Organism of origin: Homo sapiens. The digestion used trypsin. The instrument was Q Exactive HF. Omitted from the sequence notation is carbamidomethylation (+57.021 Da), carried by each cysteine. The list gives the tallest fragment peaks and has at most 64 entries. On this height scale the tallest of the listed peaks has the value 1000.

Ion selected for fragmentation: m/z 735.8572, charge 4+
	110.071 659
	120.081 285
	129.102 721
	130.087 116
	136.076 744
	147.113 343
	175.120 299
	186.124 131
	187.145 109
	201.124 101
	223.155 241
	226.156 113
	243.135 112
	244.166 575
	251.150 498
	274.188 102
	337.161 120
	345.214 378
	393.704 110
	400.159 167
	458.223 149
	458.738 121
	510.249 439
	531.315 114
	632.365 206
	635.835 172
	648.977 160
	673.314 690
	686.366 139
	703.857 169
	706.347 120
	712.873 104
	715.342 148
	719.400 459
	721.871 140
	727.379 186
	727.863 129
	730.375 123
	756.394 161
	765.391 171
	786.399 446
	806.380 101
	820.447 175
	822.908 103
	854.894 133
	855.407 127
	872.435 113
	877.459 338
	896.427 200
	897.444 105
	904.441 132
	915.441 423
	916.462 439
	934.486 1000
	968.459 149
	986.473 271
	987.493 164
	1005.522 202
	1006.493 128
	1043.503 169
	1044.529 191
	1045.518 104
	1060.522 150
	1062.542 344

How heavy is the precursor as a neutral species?
2939.400 Da. Working: subtract the proton mass 1.00728 from the m/z, then multiply by 4.

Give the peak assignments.
110.071 immonium H | 129.102 y1-H2O | 130.087 y1-NH3 | 136.076 immonium Y | 147.113 y1 | 186.124 int(GK) | 201.124 int(VT) | 223.155 a2 | 226.156 y2-H2O | 243.135 int(LE) | 244.166 y2 | 251.150 b2 | 337.161 b5^2+ | 345.214 y3 | 393.704 b6^2+ | 458.223 b7^2+ | 458.738 y10-H2O^2+ | 510.249 b4 | 531.315 y5 | 632.365 y6 | 635.835 b11^2+ | 673.314 b5 | 686.366 b12^2+ | 712.873 b13-H2O^2+ | 719.400 y7 | 721.871 b13^2+ | 756.394 b14-H2O^2+ | 765.391 b14^2+ | 786.399 b6 | 820.447 y8 | 877.459 y9 | 896.427 b16^2+ | 915.441 b7 | 934.486 y10 | 968.459 b18^2+ | 986.473 b8 | 1005.522 y11 | 1043.503 b9 | 1044.529 y12-H2O | 1045.518 y12-NH3 | 1062.542 y12

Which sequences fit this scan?
1. HLCVYLEAGKVTASM(ox)DSGAGGTSTSVTPK: 99%

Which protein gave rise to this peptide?
Laminin subunit alpha-3 (LAMA3, Q16787), residues 3205 to 3233.